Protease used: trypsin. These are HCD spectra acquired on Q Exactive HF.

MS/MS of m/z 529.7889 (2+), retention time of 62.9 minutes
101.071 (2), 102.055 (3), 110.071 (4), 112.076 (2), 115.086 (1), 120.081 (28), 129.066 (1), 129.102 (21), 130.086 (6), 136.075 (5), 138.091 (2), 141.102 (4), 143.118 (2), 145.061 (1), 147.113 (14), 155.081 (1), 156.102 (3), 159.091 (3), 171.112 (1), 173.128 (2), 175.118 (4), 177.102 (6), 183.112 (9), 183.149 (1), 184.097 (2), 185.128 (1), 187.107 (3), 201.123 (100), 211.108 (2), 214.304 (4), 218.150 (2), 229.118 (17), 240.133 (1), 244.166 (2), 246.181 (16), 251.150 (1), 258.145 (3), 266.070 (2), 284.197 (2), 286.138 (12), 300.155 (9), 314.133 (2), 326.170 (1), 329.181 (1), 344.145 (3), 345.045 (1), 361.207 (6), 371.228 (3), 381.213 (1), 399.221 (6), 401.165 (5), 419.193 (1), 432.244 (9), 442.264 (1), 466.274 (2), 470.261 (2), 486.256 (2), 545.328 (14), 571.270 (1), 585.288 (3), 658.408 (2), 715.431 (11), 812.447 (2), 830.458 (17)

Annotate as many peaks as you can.
ion	m/z
y1-H2O	129.10
y1-NH3	130.09
int GI-CO	143.12
y1	147.11
int GI	171.11
int IA	185.13
a2	201.12
b2-H2O	211.11
b2	229.12
y2	246.18
int GII	284.20
int LDG	286.14
int IAD	300.16
b3	344.15
y3	361.21
int LDGI	399.22
b4	401.17
y4	432.24
y5	545.33
y6	658.41
y7	715.43
y8-H2O	812.45
y8	830.46

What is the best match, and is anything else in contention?
DLDGIIADVK (99%)

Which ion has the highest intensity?
The annotation at m/z 201.123 is a2, which stands for the first 2 residues (DL), charge 1+, minus CO.

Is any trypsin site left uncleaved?
Zero missed sites.